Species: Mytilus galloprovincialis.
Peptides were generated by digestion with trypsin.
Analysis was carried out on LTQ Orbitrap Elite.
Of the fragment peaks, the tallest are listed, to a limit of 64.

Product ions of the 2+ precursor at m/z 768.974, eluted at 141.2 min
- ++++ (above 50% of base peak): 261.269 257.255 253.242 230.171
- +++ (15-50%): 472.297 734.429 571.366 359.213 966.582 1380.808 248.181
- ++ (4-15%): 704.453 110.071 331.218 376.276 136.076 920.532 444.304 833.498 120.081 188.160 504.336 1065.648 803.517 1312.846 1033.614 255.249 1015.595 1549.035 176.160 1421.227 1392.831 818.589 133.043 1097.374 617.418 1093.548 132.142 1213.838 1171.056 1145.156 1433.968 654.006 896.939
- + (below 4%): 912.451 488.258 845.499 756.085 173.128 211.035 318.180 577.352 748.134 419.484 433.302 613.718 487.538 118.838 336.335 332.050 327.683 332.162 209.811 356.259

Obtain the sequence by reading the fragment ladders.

Precursor: m/z 768.974; charge: 2+; neutral mass: 1535.933 Da.

y ladder, read from the C-terminal end, beginning with water plus a proton (19.018):
y1 376.276: +357.258 = K(+229.16)
y2 504.336: +128.060 = Q
y3 617.418: +113.082 = L/I
y4 704.453: +87.035 = S
y5 803.517: +99.064 = V
y6 966.582: +163.065 = Y
y7 1065.648: +99.066 = V
Taking the last y ion from MH+ leaves 471.29 = maybe E + L/I, after taking off the terminal +229.16; order not shown

b ions: N-terminus first, starting mass one proton (1.007):
b1 359.213: +358.206 = E with the terminal +229.16
b2 472.297: +113.084 = L/I
b3 571.366: +99.069 = V
b4 734.429: +163.063 = Y
b5 833.498: +99.069 = V
b6 920.532: +87.034 = S
b7 1033.614: +113.082 = L/I
Difference between MH+ less water and the last b ion: 485.32 = maybe K(+229.16) + Q; order not shown

The peptide comes out as [TMT6plex]-ELVYVSLQK[TMT6plex], calculated mass 1535.933 Da. These steps cannot tell L from I.

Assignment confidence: confident
Ions assigned: 136.076 (imm. Y), 230.171 (intact tag), 331.218 (a(1)+), 359.213 (b(1)+), 376.276 (y(1)+), 444.304 (a(2)+), 472.297 (b(2)+), 504.336 (y(2)+), 571.366 (b(3)+), 617.418 (y(3)+), 704.453 (y(4)+), 734.429 (b(4)+), 803.517 (y(5)+), 833.498 (b(5)+), 920.532 (b(6)+), 966.582 (y(6)+), 1015.595 (b(7)-H2O+), 1033.614 (b(7)+), 1065.648 (y(7)+)